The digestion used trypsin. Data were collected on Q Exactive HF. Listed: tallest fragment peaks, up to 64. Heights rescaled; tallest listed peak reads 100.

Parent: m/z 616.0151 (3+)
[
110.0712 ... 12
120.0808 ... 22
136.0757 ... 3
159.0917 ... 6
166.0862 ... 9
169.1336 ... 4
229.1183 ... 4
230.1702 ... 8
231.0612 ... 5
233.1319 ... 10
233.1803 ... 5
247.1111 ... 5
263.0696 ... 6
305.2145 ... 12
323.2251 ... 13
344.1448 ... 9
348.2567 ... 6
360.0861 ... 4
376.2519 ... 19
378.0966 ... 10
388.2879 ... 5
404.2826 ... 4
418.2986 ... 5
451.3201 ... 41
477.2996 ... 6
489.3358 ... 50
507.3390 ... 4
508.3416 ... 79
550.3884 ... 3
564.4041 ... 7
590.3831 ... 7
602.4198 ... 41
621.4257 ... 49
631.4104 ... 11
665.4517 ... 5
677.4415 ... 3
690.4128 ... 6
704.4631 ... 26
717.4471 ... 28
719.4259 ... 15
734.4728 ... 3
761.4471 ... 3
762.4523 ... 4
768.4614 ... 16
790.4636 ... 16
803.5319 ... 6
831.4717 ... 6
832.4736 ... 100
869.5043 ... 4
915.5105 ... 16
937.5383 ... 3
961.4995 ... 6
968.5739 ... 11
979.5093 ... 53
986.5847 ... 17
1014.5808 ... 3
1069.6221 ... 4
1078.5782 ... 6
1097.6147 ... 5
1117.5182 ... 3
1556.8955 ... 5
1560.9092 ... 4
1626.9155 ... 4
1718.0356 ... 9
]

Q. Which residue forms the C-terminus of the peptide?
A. Residue: lysine (K).

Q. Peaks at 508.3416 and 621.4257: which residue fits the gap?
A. The gap equals 113.0841 and corresponds to leucine or isoleucine (L/I), which has a residue mass of 113.0841.

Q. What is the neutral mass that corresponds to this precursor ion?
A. 1845.023 Da = 3 × (m/z − 1.00728).

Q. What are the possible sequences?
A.
1. [+304.2071]-AILDDM[+15.9949]VM[+15.9949]LGK[+304.2071] | confident

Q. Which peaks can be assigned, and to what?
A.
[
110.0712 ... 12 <unassigned>
120.0808 ... 22 <unassigned>
136.0757 ... 3 <unassigned>
159.0917 ... 6 <unassigned>
166.0862 ... 9 <unassigned>
169.1336 ... 4 <unassigned>
229.1183 ... 4 <internal LD>
230.1702 ... 8 <unassigned>
231.0612 ... 5 <internal DD>
233.1319 ... 10 <unassigned>
233.1803 ... 5 <unassigned>
247.1111 ... 5 <internal M[+15.9949]V>
263.0696 ... 6 <internal DM[+15.9949]>
305.2145 ... 12 <intact tag>
323.2251 ... 13 <unassigned>
344.1448 ... 9 <internal LDD>
348.2567 ... 6 <a1>
360.0861 ... 4 <unassigned>
376.2519 ... 19 <b1>
378.0966 ... 10 <internal DDM[+15.9949]>
388.2879 ... 5 <unassigned>
404.2826 ... 4 <unassigned>
418.2986 ... 5 <unassigned>
451.3201 ... 41 <y1>
477.2996 ... 6 <unassigned>
489.3358 ... 50 <b2>
507.3390 ... 4 <unassigned>
508.3416 ... 79 <y2>
550.3884 ... 3 <unassigned>
564.4041 ... 7 <unassigned>
590.3831 ... 7 <unassigned>
602.4198 ... 41 <b3>
621.4257 ... 49 <y3>
631.4104 ... 11 <unassigned>
665.4517 ... 5 <unassigned>
677.4415 ... 3 <unassigned>
690.4128 ... 6 <unassigned>
704.4631 ... 26 <y4-CH4SO>
717.4471 ... 28 <b4>
719.4259 ... 15 <unassigned>
734.4728 ... 3 <unassigned>
761.4471 ... 3 <unassigned>
762.4523 ... 4 <unassigned>
768.4614 ... 16 <y4>
790.4636 ... 16 <unassigned>
803.5319 ... 6 <y5-CH4SO>
831.4717 ... 6 <unassigned>
832.4736 ... 100 <b5>
869.5043 ... 4 <unassigned>
915.5105 ... 16 <b6-CH4SO>
937.5383 ... 3 <unassigned>
961.4995 ... 6 <b6-H2O>
968.5739 ... 11 <unassigned>
979.5093 ... 53 <b6>
986.5847 ... 17 <unassigned>
1014.5808 ... 3 <b7-CH4SO>
1069.6221 ... 4 <unassigned>
1078.5782 ... 6 <b7>
1097.6147 ... 5 <unassigned>
1117.5182 ... 3 <unassigned>
1556.8955 ... 5 <unassigned>
1560.9092 ... 4 <unassigned>
1626.9155 ... 4 <unassigned>
1718.0356 ... 9 <unassigned>
]

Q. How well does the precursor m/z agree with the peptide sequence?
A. Theoretical m/z 616.0152; mass error -0.1 ppm.

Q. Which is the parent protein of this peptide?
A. Long-chain-fatty-acid--CoA ligase 6 (Acsl6, P33124), residues 633 to 643.